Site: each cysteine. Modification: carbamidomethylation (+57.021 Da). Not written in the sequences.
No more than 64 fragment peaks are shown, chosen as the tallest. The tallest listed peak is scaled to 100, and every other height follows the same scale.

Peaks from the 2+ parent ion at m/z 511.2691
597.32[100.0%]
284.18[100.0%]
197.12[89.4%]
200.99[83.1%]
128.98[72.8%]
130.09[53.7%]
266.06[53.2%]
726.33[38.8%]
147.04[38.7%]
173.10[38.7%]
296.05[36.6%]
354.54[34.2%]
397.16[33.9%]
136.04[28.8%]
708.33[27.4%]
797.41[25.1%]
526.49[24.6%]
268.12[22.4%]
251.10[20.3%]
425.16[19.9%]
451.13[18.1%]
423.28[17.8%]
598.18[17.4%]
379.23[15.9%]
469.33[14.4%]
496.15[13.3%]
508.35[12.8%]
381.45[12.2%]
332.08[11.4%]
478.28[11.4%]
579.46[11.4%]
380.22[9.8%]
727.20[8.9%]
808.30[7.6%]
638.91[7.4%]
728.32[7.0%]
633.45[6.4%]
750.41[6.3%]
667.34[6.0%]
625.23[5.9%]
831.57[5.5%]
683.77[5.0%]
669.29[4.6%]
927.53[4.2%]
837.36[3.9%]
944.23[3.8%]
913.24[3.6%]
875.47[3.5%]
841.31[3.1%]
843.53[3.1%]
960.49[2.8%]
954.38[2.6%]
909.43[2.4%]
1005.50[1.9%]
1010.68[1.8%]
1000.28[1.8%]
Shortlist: {"(-17.03)-QLAEAELHK": "near certain, 99%"}
PTMs: cyclisation to pyroglutamate on the N-terminus | Formula: C45H72N12O15 | Theoretical neutral mass: 1020.5240 Da | Matched intensity: 60% | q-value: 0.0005 | From protein: RNA-binding Raly-like protein isoform X1 (ralyl, A0A8M2BB10) | Position in protein: 211-219 | Order taken from the database: Q1-L2
Peaks accounted for: [(128.98, "y1-H2O"), (147.04, "y1"), (197.12, "a2"), (266.06, "y2-H2O"), (268.12, "a3"), (284.18, "y2"), (296.05, "b3"), (379.23, "y3-H2O"), (397.16, "y3"), (425.16, "b4"), (478.28, "b5-H2O"), (496.15, "b5"), (597.32, "y5"), (598.18, "y5 isotope"), (625.23, "b6"), (708.33, "y6-H2O"), (726.33, "y6"), (727.20, "y6 isotope"), (797.41, "y7"), (875.47, "b8")]

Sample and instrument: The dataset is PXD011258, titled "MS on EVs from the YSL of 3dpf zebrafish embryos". Origin (species): Danio rerio. Embryos dissociated with collagenase I; exosomes isolated from supernatant by ultracentrifugation; GFP-trap enrichment; nanoLC C18 100 min gradient on Orbitrap Fusion, HCD with ion trap MS2. Protease used: trypsin. Mass spectrometer LTQ Orbitrap, fragmentation HCD. Fragments were measured at unit resolution, so match them within 0.5 m/z.